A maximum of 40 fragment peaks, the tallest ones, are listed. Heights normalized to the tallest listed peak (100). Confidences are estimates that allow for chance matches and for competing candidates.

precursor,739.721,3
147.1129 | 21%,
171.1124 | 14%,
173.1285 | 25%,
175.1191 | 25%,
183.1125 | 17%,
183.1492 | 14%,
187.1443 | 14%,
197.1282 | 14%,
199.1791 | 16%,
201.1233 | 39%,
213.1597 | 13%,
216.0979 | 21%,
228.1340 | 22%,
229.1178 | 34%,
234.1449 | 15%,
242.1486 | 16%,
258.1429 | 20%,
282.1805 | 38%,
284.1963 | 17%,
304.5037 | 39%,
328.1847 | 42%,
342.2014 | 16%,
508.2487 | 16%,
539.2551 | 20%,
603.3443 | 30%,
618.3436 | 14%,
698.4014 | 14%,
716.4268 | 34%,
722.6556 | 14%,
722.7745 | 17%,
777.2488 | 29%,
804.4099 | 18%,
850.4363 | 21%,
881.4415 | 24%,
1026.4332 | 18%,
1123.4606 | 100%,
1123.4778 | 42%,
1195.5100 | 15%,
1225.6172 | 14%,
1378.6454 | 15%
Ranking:
1. LSVLDLVVALAPC[+119.0041]ADEAAISK, 40%
Peaks accounted for: y10 1123.4778 | VLD internal 328.1847 | b2 201.1233 | b3-H2O 282.1805 | a2 173.1285 | y1 147.1129 | y8 804.4099 | VAL internal 284.1963 | b2-H2O 183.1125 | LDL internal 342.2014 | y13 1378.6454 | y2 234.1449 | y6 618.3436

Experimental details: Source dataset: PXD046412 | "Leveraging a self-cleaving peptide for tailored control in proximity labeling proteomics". Taxon: Homo sapiens. The study tests a T2A self-cleaving peptide and a non-cleavable mutant as matched controls for TurboID proximity labeling, so that the protein of interest is present in both experimental and control setups. It is applied to find interactors of the glucocorticoid receptor and the SARS-CoV-2 nucleocapsid and NSP7 proteins in doxycycline-inducible human cells. The sample: material: cells; extract: streptavidin pull-down of biotinylated proteins. Peptides were generated by digestion with trypsin. Spectra from Q Exactive HF. The peak lists were processed by MaxQuant, which moves fragments of known charge to their 1+ m/z.